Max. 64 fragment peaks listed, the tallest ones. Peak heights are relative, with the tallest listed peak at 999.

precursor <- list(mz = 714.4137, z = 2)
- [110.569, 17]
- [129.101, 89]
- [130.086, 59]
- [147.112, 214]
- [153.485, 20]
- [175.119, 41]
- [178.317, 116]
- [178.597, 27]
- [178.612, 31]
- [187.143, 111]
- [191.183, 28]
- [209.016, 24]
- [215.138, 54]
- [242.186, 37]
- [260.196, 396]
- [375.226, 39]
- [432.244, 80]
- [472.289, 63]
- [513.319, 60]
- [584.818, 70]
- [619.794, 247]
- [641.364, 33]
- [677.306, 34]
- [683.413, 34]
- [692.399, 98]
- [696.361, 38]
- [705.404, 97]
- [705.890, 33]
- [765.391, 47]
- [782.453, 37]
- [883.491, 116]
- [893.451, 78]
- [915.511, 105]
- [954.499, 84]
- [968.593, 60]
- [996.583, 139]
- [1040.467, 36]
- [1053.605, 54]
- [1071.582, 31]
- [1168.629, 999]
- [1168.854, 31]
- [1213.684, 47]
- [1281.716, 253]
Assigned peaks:
- y1 +K, 147.11
- y2 +L, 260.20
- y3 +D, 375.23
- y4 +G, 432.24
- y9, 915.51
- y12 +AAR, 1213.68
- b2 +TL, 215.14
- b5 +AAR, 513.32
- b8 +PTA, 782.45
- b9 +T, 883.49
- b10 +I, 996.58
- b11 +G, 1053.61
- b12 +D, 1168.63
- b12++, 584.82
- b13 +L, 1281.72
- b13++, 641.36
- y1-H2O, 129.10
- y1-NH3, 130.09
- y2-H2O, 242.19
- a2, 187.14
- a10, 968.59
- precursor-H2O++, 705.40
- precursor-NH3++, 705.89
Ranking:
1. TLAARPTATIGDLK (confidence 99%)
Modified residues: none | Formula: C62H110N18O20 | Mass error: -1.1 ppm | Matched intensity: 74% | Bonds covered: 8 of 13 | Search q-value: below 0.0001 | Precursor neutral mass: 1426.813 Da | Residues the ladder does not order: T1-L2, A3-R5, P6-A8

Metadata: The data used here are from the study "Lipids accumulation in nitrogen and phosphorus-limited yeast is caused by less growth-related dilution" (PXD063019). The study covers Yarrowia lipolytica and Rhodotorula toruloides. Conditions of this sample: strain: IFO0880; material: cells; method: label-free data-dependent acquisition, Orbitrap Fusion Lumos. Digest: trypsin. Fragmentation technique: HCD.